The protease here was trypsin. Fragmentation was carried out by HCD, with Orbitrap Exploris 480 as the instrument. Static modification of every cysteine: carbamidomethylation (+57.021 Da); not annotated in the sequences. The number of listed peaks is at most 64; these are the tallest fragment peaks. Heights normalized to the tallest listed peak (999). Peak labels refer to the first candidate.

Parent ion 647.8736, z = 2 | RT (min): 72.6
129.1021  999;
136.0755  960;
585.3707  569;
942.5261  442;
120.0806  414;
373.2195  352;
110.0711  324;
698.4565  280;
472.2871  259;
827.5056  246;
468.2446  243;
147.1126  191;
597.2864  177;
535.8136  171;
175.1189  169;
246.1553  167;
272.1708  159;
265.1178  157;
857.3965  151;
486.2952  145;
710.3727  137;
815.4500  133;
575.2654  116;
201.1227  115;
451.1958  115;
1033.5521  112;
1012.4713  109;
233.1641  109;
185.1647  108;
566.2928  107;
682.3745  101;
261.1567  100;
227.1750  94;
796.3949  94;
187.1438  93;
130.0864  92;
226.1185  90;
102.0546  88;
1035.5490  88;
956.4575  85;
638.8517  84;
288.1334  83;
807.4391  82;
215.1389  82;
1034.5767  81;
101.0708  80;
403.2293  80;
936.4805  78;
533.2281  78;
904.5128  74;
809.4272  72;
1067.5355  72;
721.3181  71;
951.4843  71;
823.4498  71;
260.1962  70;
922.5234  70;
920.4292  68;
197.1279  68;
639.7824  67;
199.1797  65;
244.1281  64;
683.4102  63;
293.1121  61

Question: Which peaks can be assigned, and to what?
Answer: y1 175.1189, y2 272.1708, y3 373.2195, y4 472.2871, y5 585.3707, y6 698.4565, y7 827.5056, y8 942.5261, y9(2+) 535.8136, b4 468.2446, b5 597.2864, b6 710.3727, b7 823.4498, b8 922.5234, b7-H2O(2+) 403.2293, b8-H2O 904.5128, a2 197.1279, a6 682.3745, immonium Q 101.0708, immonium E 102.0546

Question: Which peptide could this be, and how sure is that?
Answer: (-17.03)-QLKDEILVTPR
Match probability: 99%
Apparently also in the isolation window: YEDGNRTPLEEHLVEGALYAANK/4 at m/z 648.07, with y1 147.1126, y2 261.1567, b2 293.1121, y5 566.2928, y8 807.4391, y9 936.4805, y10 1035.5490